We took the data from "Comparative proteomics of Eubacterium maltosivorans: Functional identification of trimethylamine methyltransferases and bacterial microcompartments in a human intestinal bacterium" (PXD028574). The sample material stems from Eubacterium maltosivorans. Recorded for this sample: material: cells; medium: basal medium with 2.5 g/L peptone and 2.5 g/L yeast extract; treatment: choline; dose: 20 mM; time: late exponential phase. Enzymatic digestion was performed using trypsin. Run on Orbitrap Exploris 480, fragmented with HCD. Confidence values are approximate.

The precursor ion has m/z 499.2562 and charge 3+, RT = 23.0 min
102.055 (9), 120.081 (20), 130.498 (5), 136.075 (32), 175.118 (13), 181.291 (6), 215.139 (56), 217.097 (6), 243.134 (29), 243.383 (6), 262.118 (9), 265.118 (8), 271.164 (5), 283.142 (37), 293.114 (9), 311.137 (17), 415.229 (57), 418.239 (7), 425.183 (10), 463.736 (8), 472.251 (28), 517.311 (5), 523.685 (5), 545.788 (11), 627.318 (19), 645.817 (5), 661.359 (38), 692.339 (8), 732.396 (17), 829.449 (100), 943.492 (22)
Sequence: LEYFNPAGSVKDR - 99%
Mods: none; Elemental formula: C67H102N18O21; Mass error: +0.1 ppm; Intensity explained: 93%; Bond coverage: 9 of 12; Protein's organism: Eubacterium maltosivorans; Observed mass: 1494.747 Da; Stretches of unproven order: L1-E2, G8-S9, K11-D12
Labelled peaks:
- 175.118: y_1
- 418.239: y_3
- 517.311: y_4
- 661.359: y_6
- 732.396: y_7
- 829.449: y_8
- 415.229: y_8^2+
- 943.492: y_9
- 472.251: y_9^2+
- 545.788: y_10^2+
- 627.318: y_11^2+
- 243.134: b_2
- 463.736: y_9-NH3^2+
- 215.139: a_2
- 262.118: internal FN
- 265.118: internal EY-CO
- 283.142: internal YF-CO
- 293.114: internal EY
- 311.137: internal YF
- 425.183: internal YFN
- 102.055: imm. E
- 120.081: imm. F
- 136.075: imm. Y